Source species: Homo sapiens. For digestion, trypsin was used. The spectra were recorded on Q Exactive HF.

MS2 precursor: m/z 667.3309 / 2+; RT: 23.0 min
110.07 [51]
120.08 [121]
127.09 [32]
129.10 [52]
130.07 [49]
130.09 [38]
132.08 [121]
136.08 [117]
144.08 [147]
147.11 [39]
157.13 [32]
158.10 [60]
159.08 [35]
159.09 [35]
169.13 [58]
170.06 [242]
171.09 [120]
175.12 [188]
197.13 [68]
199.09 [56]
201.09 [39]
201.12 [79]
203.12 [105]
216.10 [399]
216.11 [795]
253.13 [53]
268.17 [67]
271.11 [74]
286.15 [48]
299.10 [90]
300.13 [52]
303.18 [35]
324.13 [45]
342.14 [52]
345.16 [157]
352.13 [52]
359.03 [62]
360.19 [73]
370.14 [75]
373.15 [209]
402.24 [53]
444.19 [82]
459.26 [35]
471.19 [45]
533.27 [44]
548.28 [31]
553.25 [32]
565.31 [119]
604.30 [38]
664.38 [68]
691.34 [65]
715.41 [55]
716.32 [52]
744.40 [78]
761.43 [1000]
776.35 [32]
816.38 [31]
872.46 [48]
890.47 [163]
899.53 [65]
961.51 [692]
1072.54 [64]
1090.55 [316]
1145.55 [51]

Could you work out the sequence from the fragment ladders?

Precursor at m/z 667.3309 and 2+, hence neutral mass 1332.647 Da.

Beginning at water plus a proton (19.018), read the y ions from the C-terminus:
y1 175.12: +156.10 = R
y2 303.18: +128.06 = Q
y3 402.24: +99.06 = V
y4 565.31: +163.07 = Y
y5 664.38: +99.07 = V
y6 761.43: +97.05 = P
y7 890.47: +129.04 = E
y8 961.51: +71.04 = A
y9 1090.55: +129.04 = E
MH+ minus the last y ion: 243.10 = W with the terminal +57.02

b series, N-terminal end first, starting from the mass of a proton (1.007):
b2 373.15: +372.14 = tentatively W + W
b3 444.19: +71.04 = A

The peptide in the match is [Carbamidomethyl]-WEAEPVYVQR, at 1332.646 Da by calculation.

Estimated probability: 0.90
Peak annotations:
immonium Y	136.08
immonium W	159.09
int PV-CO	169.13
y1	175.12
int PV	197.13
int EA	201.09
a1	216.11
y2-NH3	286.15
y2	303.18
a2	345.16
int PVY	360.19
b2	373.15
y3	402.24
b3	444.19
int PVYV	459.26
y4-NH3	548.28
y4	565.31
y5	664.38
y6-NH3	744.40
y6	761.43
y7-H2O	872.46
y7	890.47
y8	961.51
y9-H2O	1072.54
y9	1090.55